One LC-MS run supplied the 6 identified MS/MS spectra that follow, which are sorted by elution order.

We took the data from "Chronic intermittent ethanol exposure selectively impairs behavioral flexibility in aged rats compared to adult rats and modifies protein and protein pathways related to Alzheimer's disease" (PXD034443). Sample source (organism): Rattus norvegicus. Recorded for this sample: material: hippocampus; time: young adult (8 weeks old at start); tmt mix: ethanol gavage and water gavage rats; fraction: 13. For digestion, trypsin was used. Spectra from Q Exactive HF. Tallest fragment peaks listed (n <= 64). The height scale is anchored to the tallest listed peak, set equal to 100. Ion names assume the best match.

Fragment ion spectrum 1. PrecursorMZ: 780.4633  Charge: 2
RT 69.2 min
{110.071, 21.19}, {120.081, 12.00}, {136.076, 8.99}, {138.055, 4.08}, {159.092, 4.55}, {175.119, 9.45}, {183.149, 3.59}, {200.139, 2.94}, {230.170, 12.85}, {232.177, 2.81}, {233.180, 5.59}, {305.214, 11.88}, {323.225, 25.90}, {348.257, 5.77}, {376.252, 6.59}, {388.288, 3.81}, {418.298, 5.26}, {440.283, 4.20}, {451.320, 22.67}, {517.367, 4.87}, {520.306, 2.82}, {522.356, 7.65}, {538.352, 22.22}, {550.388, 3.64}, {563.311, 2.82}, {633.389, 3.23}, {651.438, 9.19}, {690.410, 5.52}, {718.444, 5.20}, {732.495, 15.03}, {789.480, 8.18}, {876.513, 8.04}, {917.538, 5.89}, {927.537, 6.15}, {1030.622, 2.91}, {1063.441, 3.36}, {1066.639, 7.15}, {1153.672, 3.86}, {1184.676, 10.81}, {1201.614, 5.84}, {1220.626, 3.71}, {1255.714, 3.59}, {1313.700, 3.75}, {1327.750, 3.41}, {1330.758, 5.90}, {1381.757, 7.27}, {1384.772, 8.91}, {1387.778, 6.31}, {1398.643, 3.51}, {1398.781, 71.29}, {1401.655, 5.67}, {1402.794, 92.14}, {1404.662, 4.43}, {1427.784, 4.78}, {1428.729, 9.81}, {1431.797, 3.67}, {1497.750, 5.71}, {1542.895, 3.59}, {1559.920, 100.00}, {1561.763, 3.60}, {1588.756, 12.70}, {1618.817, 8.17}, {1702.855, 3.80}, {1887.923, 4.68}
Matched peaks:
y1 +R: 175.119
y9: 927.537
y12 +GSL: 1184.676
b1 +[TMTpro]-A: 376.252
b3 +GS: 520.306
b4 +L: 633.389
b5 +G: 690.410
b7 +IN: 917.538
b8 +L: 1030.622
a1: 348.257
precursor: 1559.920
whole tag: 305.214
Assignment: [TMTpro]-AGSLGINLVAANR
Certainty: strong
Monoisotopic mass: 1558.9116 Da | Matched intensity: 24% | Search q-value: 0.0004 | Measured neutral mass: 1558.912 Da | Stretches of unproven order: G2-S3, I6-N7, V9-N12

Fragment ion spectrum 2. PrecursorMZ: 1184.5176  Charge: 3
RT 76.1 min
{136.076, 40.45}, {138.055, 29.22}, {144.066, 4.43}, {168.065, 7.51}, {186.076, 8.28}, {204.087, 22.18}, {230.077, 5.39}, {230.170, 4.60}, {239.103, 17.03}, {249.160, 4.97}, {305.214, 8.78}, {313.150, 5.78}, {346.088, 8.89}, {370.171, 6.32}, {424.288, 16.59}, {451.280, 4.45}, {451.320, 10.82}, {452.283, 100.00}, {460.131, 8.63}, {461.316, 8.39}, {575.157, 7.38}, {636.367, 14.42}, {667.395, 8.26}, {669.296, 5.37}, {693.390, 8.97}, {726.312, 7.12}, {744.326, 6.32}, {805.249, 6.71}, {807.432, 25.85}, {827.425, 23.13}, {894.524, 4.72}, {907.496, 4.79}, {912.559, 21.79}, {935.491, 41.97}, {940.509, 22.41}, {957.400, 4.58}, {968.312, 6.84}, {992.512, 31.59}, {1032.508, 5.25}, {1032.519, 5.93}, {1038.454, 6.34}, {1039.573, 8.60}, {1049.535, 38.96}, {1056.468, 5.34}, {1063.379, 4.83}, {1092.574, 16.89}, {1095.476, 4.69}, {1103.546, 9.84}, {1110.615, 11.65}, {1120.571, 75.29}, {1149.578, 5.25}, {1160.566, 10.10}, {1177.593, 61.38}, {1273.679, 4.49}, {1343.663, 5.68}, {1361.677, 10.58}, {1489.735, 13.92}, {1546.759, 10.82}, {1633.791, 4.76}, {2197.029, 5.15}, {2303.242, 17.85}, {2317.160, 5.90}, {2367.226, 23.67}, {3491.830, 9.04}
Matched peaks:
y2 +YG: 239.103
b1 +[TMTpro]-F: 452.283
b3 +PS: 636.367
b4 +G: 693.390
b5 +N: 807.432
b6 +Q: 935.491
b7 +G: 992.512
b8 +G: 1049.535
b9 +A: 1120.571
b10 +G: 1177.593
b12 +PS: 1361.677
b13 +Q: 1489.735
b14 +G: 1546.759
b15 +S: 1633.791
b8-NH3: 1032.508
b9-NH3: 1103.546
b10-NH3: 1160.566
b12-H2O: 1343.663
a1: 424.288
a6: 907.496
a9: 1092.574
int DN: 230.077
int PSQ: 313.150
int DDD: 346.088
int GPSQ: 370.171
int DNDD: 460.131
imm Y: 136.076
whole tag: 305.214
Assignment: [TMTpro]-FPSGNQGGAGPSQGSGGGTGGNVYTEDNDDDLYG
Certainty: strong
Monoisotopic mass: 3550.5317 Da | Matched intensity: 64% | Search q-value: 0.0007 | Measured neutral mass: 3550.531 Da | Stretches of unproven order: P2-S3, P11-S12, G16-L32, Y33-G34

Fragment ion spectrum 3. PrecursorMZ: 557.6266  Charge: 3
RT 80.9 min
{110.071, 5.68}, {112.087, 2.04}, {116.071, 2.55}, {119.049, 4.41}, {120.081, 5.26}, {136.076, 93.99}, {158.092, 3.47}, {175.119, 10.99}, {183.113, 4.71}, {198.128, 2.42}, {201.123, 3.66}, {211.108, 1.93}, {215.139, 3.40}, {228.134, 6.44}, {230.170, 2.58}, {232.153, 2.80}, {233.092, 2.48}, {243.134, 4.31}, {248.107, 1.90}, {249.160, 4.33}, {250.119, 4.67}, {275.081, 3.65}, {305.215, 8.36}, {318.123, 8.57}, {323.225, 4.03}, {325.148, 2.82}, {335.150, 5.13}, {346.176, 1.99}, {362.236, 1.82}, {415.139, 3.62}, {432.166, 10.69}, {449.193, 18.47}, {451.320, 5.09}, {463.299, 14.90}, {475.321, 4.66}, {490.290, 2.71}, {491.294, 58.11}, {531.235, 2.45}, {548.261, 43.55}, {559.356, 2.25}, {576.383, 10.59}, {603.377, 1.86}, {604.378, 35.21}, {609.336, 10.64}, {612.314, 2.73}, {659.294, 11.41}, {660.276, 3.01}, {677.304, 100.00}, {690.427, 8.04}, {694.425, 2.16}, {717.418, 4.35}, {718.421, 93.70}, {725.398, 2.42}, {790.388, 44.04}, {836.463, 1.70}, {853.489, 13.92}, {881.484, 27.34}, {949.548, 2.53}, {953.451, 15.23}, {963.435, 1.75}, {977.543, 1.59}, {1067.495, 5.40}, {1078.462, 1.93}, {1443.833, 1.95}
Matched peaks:
y1 +R: 175.119
y2 +C[Carbamidomethyl]: 335.150
y3 +N: 449.193
y4 +V: 548.261
y5 +E: 677.304
y6 +L: 790.388
y7 +Y: 953.451
y8 +N: 1067.495
b1 +[TMTpro]-W: 491.294
b2 +I: 604.378
b3 +N: 718.421
b4 +Y: 881.484
y1-NH3: 158.092
y2-NH3: 318.123
y3-NH3: 432.166
y4-NH3: 531.235
y5-H2O: 659.294
y5-NH3: 660.276
b5-NH3: 977.543
a1: 463.299
a2: 576.383
a3: 690.427
a4: 853.489
int LE-CO: 215.139
int IN: 228.134
int LE: 243.134
int NC[Carbamidomethyl]: 275.081
imm R-NH3: 112.087
imm Y: 136.076
whole tag: 305.215
Assignment: [TMTpro]-WINYLEVNC[Carbamidomethyl]R
Certainty: very strong
Monoisotopic mass: 1669.8571 Da | Matched intensity: 86% | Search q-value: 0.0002 | Measured neutral mass: 1669.858 Da | Stretches of unproven order: none

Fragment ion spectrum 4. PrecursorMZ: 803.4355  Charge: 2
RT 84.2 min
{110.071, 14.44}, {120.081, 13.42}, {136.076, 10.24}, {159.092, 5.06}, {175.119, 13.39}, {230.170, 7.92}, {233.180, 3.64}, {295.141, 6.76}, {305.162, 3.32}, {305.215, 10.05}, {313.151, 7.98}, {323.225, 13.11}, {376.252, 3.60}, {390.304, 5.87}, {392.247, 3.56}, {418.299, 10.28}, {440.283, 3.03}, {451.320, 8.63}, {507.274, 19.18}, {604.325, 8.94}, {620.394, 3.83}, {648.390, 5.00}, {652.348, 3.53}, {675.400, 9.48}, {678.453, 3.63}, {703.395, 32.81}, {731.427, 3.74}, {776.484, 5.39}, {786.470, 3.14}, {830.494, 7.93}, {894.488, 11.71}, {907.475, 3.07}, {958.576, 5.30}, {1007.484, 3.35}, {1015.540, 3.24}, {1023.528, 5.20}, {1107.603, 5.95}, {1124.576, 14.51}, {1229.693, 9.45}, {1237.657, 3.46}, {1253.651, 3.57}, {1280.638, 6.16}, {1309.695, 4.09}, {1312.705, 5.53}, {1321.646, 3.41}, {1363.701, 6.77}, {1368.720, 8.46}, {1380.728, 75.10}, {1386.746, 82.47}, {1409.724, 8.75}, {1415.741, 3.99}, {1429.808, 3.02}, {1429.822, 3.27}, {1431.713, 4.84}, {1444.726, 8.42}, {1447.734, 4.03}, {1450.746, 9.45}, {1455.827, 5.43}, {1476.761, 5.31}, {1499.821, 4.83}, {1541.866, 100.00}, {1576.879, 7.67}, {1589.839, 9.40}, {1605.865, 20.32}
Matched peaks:
y1 +R: 175.119
b1 +[TMTpro]-I: 418.299
b3 +TE: 648.390
b5 +M[Oxidation]V: 894.488
y2-NH3: 305.162
y8-CH4SO: 1023.528
y9-CH4SO: 1124.576
b4-CH4SO: 731.427
b5-CH4SO: 830.494
b7-CH4SO: 1107.603
a1: 390.304
a3: 620.394
precursor: 1605.865
imm F: 120.081
imm Y: 136.076
whole tag: 305.215
Assignment: [TMTpro]-ITEM[Oxidation]VYNIFR
Certainty: strong
Monoisotopic mass: 1604.8557 Da | Matched intensity: 20% | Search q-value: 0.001 | Measured neutral mass: 1604.856 Da | Stretches of unproven order: T2-E3, M4-V5, Y6-F9

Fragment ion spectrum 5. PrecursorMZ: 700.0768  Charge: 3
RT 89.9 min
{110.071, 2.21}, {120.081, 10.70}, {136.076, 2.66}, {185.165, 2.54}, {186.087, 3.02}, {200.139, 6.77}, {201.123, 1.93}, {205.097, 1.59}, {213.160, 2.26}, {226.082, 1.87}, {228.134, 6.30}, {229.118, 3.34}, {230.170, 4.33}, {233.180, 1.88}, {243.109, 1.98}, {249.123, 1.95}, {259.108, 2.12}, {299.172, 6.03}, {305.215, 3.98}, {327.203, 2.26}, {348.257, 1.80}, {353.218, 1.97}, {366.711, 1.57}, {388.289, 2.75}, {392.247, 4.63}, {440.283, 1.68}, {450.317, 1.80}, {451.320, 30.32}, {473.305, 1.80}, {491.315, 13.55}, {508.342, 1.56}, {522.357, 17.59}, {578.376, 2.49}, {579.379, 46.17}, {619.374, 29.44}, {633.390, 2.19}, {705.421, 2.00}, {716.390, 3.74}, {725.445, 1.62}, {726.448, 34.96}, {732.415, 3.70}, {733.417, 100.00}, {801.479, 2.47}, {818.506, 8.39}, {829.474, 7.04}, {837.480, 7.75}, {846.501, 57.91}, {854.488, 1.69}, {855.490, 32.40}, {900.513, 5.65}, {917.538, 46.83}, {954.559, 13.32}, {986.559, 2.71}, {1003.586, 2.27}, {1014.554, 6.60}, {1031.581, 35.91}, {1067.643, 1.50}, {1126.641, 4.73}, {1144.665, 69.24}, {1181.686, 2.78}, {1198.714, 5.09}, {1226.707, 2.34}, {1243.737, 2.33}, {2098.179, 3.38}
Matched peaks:
y1 +K[TMTpro]: 451.320
y2 +A: 522.357
y3 +G: 579.379
y4 +F: 726.448
y5 +E: 855.490
y6 +V: 954.559
y7 +L: 1067.643
y8 +N: 1181.686
b1 +[TMTpro]-S: 392.247
b2 +V: 491.315
b3 +Q: 619.374
b4 +N: 733.417
b5 +L: 846.501
b6 +A: 917.538
b7 +N: 1031.581
b8 +L: 1144.665
b9 +V: 1243.737
y5-H2O: 837.480
b2-H2O: 473.305
b4-NH3: 716.390
b5-NH3: 829.474
b6-NH3: 900.513
b7-NH3: 1014.554
b9-NH3: 1226.707
a4: 705.421
a5: 818.506
a7: 1003.586
int LV-CO: 185.165
int AN: 186.087
int VQ-CO: 200.139
int VE-CO: 201.123
int FG: 205.097
int LV: 213.160
int VQ: 228.134
int VE: 229.118
int QN: 243.109
int NLA: 299.172
int NLV: 327.203
imm F: 120.081
whole tag: 305.215
Assignment: [TMTpro]-SVQNLANLVEFGAK[TMTpro]
Certainty: very strong
Monoisotopic mass: 2097.2079 Da | Matched intensity: 91% | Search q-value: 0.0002 | Measured neutral mass: 2097.209 Da | Stretches of unproven order: none

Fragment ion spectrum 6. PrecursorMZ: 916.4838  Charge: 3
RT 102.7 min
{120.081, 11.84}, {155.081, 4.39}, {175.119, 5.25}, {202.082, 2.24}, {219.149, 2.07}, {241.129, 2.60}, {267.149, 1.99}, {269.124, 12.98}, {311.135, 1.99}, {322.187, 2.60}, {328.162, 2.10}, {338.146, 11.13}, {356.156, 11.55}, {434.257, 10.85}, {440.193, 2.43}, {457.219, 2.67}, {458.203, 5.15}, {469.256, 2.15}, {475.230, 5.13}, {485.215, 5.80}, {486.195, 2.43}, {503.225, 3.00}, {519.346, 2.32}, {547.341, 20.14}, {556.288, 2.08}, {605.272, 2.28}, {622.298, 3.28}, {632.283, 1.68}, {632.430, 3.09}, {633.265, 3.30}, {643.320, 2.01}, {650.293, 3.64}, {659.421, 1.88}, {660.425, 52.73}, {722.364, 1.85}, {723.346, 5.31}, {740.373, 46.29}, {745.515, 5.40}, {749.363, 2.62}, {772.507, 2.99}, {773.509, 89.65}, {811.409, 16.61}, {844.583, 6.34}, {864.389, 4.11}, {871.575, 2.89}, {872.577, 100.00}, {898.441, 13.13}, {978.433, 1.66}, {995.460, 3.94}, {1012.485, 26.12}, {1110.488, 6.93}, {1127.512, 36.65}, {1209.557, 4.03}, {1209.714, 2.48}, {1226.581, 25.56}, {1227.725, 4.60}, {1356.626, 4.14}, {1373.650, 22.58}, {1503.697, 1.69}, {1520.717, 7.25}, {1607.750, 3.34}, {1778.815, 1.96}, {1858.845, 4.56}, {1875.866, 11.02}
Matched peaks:
y1 +R: 175.119
y2 +F: 322.187
y3 +F: 469.256
y4 +S: 556.288
y5 +S: 643.320
y6 +P: 740.373
y7 +A: 811.409
y8 +S: 898.441
y9 +N: 1012.485
y10 +D: 1127.512
y11 +V: 1226.581
y12 +F: 1373.650
y13 +F: 1520.717
y14 +S: 1607.750
y16 +GN: 1778.815
y17 +P: 1875.866
b1 +[TMTpro]-E: 434.257
b2 +I: 547.341
b3 +L: 660.425
b4 +L: 773.509
b5 +V: 872.577
b9: 1227.725
y6-H2O: 722.364
y6-NH3: 723.346
y9-NH3: 995.460
y10-NH3: 1110.488
y11-NH3: 1209.557
y12-NH3: 1356.626
y13-NH3: 1503.697
y17-NH3: 1858.845
b9-H2O: 1209.714
a2: 519.346
a3: 632.430
a4: 745.515
a5: 844.583
int PG: 155.081
int NS: 202.082
int PGN: 269.124
int PGNS: 356.156
int PGNSF: 503.225
int PGNSFF: 650.293
imm F: 120.081
Assignment: [TMTpro]-EILLVPGNSFFVDNSAPSSFFR
Certainty: very strong
Monoisotopic mass: 2746.4291 Da | Matched intensity: 89% | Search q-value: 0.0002 | Measured neutral mass: 2746.430 Da | Stretches of unproven order: G7-N8